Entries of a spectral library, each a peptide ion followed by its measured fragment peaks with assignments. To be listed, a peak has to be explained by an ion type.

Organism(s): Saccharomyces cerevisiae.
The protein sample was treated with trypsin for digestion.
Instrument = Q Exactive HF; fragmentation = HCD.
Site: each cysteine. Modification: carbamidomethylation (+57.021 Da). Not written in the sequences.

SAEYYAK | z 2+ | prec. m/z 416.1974
    60.05  28 (a1)
    84.04  6 (Imm-E-H2O)
    84.08  21 (Imm-K-NH3)
    102.06  14 (Imm-E)
    129.10  32 (y1-H2O)
    130.09  8 (y1-NH3)
    131.08  100 (a2)
    136.08  40 (Imm-Y)
    147.11  25 (y1)
    159.08  29 (b2)
    173.09  6 (int. AE-CO)
    200.14  3 (y2-H2O)
    201.09  5 (int. AE)
    218.15  32 (y2)
    265.12  12 (int. EY-CO)
    275.10  4 (int. EY-H2O)
    293.11  16 (int. EY)
    299.14  9 (int. YY-CO)
    327.13  5 (int. YY)
    364.15  7 (int. AEY)
    381.21  17 (y3)
    438.16  7 (int. EYY-H2O)
    456.18  4 (int. EYY)
    544.28  13 (y4)
    673.32  5 (y5)
Estimated confidence: 99%